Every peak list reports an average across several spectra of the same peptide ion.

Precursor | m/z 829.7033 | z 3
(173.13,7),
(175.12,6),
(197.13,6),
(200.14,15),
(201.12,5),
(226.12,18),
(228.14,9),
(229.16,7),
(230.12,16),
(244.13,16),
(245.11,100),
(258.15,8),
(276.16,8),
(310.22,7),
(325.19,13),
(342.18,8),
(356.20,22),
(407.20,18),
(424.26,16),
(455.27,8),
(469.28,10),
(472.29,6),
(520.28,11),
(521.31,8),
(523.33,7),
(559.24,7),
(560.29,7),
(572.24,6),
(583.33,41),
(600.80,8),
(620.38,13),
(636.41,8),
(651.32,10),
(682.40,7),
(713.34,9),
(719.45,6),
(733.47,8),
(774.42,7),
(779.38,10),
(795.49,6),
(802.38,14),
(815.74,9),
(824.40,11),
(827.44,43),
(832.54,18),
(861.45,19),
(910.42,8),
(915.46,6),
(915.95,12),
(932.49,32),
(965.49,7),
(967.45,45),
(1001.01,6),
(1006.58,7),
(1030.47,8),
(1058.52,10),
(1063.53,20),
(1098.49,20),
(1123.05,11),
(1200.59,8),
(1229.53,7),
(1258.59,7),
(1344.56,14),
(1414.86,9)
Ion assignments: {"276.16": "y2 +EK", "407.20": "y3 +M", "520.28": "y4 +L", "651.32": "y5 +M", "779.38": "y6 +Q", "910.42": "y7 +M", "967.45": "y8 +G", "1098.49": "y9 +M", "1229.53": "y10 +M", "1344.56": "y11 +D", "228.14": "b2 +NL", "356.20": "b3 +Q", "469.28": "b4 +L", "802.38": "b7 +SMD", "1030.47": "b9 +PM", "1258.59": "b11 +LD", "258.15": "y2-H2O", "200.14": "a2", "342.18": "int PML"}
Call: NLQLSMDPMLDMMGMQMLMEK
Confidence in the match: 0.99
Not ruled out: none close
Modified residues: none | Calculated mass: 2486.0880 Da | Matched intensity: 29% | Order not fixed by the main ion series: N1-L2, S5-D7, P8-M9, E20-K21

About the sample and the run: The sample was obtained from Escherichia coli. Fragment ions were generated by HCD.